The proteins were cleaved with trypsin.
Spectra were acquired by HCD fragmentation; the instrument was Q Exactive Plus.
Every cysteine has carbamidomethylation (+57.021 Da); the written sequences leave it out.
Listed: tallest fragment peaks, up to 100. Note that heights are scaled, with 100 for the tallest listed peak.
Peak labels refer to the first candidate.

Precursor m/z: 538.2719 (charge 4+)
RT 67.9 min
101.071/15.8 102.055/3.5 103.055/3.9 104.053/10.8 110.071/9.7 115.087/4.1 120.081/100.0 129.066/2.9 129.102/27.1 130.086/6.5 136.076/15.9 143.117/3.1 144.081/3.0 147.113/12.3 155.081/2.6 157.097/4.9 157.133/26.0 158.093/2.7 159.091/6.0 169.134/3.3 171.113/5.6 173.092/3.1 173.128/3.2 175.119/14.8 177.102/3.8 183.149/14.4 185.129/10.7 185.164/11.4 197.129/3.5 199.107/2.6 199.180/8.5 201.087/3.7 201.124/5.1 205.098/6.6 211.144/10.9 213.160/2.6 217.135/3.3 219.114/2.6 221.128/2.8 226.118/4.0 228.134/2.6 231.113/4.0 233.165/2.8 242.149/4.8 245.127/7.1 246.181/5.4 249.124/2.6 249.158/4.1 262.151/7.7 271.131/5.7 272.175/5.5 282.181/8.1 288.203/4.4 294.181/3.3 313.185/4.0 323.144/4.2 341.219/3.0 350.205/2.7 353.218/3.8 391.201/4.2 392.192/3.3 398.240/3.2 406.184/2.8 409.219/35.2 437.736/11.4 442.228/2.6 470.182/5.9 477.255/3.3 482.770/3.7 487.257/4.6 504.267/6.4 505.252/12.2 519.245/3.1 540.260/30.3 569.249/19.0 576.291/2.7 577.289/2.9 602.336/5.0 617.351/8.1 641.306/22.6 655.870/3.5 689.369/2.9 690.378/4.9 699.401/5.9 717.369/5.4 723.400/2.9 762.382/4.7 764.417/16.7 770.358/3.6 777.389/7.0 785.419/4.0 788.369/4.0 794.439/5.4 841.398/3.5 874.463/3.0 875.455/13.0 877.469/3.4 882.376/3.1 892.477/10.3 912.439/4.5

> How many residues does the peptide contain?
20 residues long.

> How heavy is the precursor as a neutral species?
First m/z − 1.00728, then × 4: 2149.058 Da.

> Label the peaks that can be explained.
175.119,y1 +R
262.151,y2 +S
409.219,y3 +F
540.260,y4 +M
641.306,y5 +T
788.369,y6 +F
129.066,b2 +GA
323.144,b4 +GH
470.182,b5 +M[Oxidation]
569.249,b6 +V
882.376,b9 +PTD
245.127,y2-NH3
392.192,y3-NH3
770.358,y6-H2O
841.398,y7-H2O
912.439,y8-H2O
406.184,b5-CH4SO
505.252,b6-CH4SO
101.071,a2
158.093,a3
282.181,internal-PLA
353.218,internal-PLAA
442.228,internal-PTDK
104.053,M immonium
110.071,H immonium
120.081,F immonium

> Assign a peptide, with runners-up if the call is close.
GAGHM[Oxidation]VPTDKPLAAFTMFSR
Confidence: confident, 99%

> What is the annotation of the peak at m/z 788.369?
The peak at m/z 788.369 comes from y6, that is, the last 6 residues (FTMFSR), charge 1+.

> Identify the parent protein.
Lysosomal protective protein (CTSA, P10619), residues 454 to 473.

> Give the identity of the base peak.
At m/z 120.081: F immonium, corresponding to the immonium ion of phenylalanine.

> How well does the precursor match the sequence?
A theoretical m/z of 538.2685 puts the error at +6.3 ppm.